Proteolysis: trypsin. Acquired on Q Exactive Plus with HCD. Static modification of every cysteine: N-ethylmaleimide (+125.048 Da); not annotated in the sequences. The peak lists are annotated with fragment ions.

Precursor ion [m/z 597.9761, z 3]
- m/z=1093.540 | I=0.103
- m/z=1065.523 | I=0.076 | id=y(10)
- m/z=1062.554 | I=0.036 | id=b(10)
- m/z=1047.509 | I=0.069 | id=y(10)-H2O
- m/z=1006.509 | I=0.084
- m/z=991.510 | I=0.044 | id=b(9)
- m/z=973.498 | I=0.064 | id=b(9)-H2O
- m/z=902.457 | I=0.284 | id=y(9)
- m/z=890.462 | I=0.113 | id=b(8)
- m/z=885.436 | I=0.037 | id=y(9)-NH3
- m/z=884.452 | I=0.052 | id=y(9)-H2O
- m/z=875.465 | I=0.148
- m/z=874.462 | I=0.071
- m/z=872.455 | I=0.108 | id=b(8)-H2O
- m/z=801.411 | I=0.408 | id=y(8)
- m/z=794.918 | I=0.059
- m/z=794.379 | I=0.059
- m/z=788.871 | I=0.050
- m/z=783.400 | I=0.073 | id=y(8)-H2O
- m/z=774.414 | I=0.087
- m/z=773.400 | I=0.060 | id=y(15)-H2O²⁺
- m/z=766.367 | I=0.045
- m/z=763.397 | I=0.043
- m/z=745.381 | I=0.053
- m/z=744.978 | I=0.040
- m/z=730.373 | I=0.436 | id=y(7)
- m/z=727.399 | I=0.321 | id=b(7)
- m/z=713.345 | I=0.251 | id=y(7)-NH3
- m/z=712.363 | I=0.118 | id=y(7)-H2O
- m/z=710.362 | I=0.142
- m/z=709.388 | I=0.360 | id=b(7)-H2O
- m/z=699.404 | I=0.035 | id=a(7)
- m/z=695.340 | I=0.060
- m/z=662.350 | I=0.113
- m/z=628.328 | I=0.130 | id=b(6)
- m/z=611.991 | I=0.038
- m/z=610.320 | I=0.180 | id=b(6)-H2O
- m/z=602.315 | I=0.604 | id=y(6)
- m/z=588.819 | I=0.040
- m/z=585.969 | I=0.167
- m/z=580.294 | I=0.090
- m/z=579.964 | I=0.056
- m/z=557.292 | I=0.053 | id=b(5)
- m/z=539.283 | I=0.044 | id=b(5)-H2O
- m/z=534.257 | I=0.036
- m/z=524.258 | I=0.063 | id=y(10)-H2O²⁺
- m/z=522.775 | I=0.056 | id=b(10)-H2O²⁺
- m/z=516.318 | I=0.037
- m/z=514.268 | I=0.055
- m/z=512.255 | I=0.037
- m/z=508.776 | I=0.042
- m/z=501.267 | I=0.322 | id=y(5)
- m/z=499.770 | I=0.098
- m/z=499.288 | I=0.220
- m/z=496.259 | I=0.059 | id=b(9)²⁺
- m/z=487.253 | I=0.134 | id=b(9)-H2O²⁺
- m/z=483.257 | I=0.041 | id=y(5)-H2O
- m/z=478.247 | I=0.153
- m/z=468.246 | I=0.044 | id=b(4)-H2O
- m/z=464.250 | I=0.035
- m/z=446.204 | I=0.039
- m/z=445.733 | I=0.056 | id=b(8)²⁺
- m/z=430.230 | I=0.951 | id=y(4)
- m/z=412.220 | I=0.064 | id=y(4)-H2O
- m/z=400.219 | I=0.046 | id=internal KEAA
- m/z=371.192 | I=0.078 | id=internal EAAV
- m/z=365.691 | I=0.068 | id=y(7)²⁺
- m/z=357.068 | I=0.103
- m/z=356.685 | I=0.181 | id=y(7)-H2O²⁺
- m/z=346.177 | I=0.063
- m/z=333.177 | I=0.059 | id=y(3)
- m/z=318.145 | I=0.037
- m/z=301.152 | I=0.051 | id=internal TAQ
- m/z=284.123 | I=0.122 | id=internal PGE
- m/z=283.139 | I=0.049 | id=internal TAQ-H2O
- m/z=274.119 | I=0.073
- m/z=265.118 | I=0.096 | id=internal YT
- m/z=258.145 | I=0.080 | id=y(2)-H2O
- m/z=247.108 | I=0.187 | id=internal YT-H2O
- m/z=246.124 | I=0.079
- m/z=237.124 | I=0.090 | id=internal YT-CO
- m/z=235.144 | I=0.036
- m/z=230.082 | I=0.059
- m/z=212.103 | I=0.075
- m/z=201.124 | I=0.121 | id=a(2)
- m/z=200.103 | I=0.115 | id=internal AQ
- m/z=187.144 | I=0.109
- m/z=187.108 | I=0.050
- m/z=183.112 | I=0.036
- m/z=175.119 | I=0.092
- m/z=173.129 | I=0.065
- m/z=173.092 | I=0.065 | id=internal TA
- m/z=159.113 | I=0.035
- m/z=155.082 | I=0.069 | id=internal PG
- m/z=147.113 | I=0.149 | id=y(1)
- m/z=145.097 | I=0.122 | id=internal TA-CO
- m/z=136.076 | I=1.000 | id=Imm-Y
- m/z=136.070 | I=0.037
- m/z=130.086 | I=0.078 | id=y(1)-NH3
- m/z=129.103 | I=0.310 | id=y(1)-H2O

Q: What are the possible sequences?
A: EVKEAAVYTAQTAPGEK [near certain, 99%]

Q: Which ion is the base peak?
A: The m/z 136.076 peak is Imm-Y, meaning the immonium ion of tyrosine.

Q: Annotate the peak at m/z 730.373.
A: The annotation at m/z 730.373 is y(7), which stands for the last 7 residues (QTAPGEK), charge 1+.

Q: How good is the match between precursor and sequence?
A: Expected m/z 597.9756; deviation +0.8 ppm.

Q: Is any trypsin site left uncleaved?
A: Total missed: 1 (after K3).